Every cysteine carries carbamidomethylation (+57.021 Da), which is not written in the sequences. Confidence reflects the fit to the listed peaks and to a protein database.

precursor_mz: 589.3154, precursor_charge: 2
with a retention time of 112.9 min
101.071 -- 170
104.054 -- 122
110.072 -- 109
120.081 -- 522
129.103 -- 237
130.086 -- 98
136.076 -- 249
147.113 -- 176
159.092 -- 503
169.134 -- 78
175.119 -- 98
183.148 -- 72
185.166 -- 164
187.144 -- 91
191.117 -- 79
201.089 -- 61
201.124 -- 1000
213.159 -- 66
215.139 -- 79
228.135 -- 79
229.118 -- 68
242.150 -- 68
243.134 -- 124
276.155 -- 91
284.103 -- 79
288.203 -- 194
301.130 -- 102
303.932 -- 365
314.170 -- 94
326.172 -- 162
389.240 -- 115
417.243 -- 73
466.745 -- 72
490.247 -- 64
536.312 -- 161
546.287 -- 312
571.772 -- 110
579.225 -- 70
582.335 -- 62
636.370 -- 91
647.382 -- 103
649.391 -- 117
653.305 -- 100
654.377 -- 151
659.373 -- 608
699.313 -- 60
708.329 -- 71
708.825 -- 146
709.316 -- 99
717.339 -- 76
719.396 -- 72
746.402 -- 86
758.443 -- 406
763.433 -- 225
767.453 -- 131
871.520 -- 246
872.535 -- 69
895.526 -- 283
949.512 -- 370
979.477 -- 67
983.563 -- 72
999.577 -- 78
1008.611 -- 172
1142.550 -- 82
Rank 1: DIWNIFLEK (confidence 0.99)
PTMs: none; Chemical formula: C57H84N12O15; Cleavages seen: 7 of 8; Source protein: Rho guanine nucleotide exchange factor 11 (Arhgef11, Q68FM7); Position in protein: 403-411; Organism: Mus musculus
Identified fragments:
101.071 -- 170 <none>
104.054 -- 122 <none>
110.072 -- 109 <none>
120.081 -- 522 <imm. F>
129.103 -- 237 <y1-H2O>
130.086 -- 98 <y1-NH3>
136.076 -- 249 <none>
147.113 -- 176 <y1>
159.092 -- 503 <imm. W>
169.134 -- 78 <none>
175.119 -- 98 <none>
183.148 -- 72 <none>
185.166 -- 164 <none>
187.144 -- 91 <none>
191.117 -- 79 <none>
201.089 -- 61 <none>
201.124 -- 1000 <a2>
213.159 -- 66 <none>
215.139 -- 79 <none>
228.135 -- 79 <none>
229.118 -- 68 <b2>
242.150 -- 68 <none>
243.134 -- 124 <none>
276.155 -- 91 <y2>
284.103 -- 79 <none>
288.203 -- 194 <none>
301.130 -- 102 <none>
303.932 -- 365 <none>
314.170 -- 94 <none>
326.172 -- 162 <none>
389.240 -- 115 <y3>
417.243 -- 73 <none>
466.745 -- 72 <y7-NH3 2+>
490.247 -- 64 <none>
536.312 -- 161 <y4>
546.287 -- 312 <none>
571.772 -- 110 <none>
579.225 -- 70 <none>
582.335 -- 62 <none>
636.370 -- 91 <none>
647.382 -- 103 <none>
649.391 -- 117 <y5>
653.305 -- 100 <none>
654.377 -- 151 <none>
659.373 -- 608 <none>
699.313 -- 60 <none>
708.329 -- 71 <none>
708.825 -- 146 <none>
709.316 -- 99 <none>
717.339 -- 76 <none>
719.396 -- 72 <none>
746.402 -- 86 <y6-NH3>
758.443 -- 406 <none>
763.433 -- 225 <y6>
767.453 -- 131 <none>
871.520 -- 246 <none>
872.535 -- 69 <none>
895.526 -- 283 <none>
949.512 -- 370 <y7>
979.477 -- 67 <none>
983.563 -- 72 <none>
999.577 -- 78 <none>
1008.611 -- 172 <none>
1142.550 -- 82 <none>
Probable co-eluting peptide: KLPVESIQIVLEELR (3+, m/z 589.36): y1 175.119, y2 288.203, y3 417.243, y4 546.287, b6 654.377, y5 659.373, y6 758.443, y7 871.520, b8 895.526, y8 999.577, b9 1008.611

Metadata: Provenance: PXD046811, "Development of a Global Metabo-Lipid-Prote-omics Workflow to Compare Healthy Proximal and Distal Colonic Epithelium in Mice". The sample derives from Mus musculus. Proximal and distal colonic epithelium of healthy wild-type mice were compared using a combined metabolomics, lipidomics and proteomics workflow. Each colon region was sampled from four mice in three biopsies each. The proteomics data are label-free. Experimental condition: genotype: wild type; health: healthy. The protease here was trypsin. Acquired on Q Exactive HF-X with HCD.